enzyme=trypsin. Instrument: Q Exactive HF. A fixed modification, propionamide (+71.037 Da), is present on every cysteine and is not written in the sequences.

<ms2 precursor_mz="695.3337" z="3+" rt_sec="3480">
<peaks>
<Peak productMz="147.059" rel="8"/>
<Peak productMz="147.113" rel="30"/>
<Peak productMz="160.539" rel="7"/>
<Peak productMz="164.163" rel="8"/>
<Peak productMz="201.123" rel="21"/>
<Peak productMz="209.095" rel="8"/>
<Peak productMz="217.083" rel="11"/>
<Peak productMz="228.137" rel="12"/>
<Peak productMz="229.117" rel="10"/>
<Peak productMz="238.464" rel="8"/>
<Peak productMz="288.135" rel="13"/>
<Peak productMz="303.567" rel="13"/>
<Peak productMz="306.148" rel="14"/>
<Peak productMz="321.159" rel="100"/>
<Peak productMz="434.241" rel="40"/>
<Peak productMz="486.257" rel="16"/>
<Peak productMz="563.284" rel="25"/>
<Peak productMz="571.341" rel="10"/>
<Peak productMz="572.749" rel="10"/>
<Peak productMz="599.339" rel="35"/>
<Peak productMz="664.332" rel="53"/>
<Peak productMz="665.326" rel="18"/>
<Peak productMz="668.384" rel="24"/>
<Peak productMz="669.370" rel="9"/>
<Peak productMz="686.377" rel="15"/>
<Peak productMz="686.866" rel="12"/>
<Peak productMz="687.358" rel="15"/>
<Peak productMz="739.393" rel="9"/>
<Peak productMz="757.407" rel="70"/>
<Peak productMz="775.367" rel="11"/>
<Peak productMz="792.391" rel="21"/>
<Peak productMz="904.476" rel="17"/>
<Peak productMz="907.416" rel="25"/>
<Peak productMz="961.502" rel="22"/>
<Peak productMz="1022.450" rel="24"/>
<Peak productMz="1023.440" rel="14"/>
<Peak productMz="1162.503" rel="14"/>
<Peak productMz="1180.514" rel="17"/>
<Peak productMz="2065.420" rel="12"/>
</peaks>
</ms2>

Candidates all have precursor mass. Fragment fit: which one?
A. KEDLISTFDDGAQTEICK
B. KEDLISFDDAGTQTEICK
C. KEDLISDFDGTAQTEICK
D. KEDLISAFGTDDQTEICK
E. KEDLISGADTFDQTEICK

D, sequence KEDLISAFGTDDQTEICK. Matched b and y ions: 9 for A, 9 for B, 9 for C, 15 for D and 10 for E.

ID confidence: 0.99
What each peak is:
| m/z | ion |
|---|---|
| 147.113 | y1 |
| 201.123 | int. IS |
| 217.083 | int. TD |
| 229.117 | int. DL |
| 288.135 | int. IC |
| 321.159 | y2 |
| 434.241 | y3 |
| 486.257 | b4 |
| 563.284 | y4 |
| 571.341 | a5 |
| 599.339 | b5 |
| 664.332 | y5 |
| 686.377 | b6 |
| 739.393 | b7-H2O |
| 757.407 | b7 |
| 775.367 | y6-NH3 |
| 792.391 | y6 |
| 904.476 | b8 |
| 907.416 | y7 |
| 961.502 | b9 |
| 1022.450 | y8 |
| 1162.503 | y10-H2O |
| 1180.514 | y10 |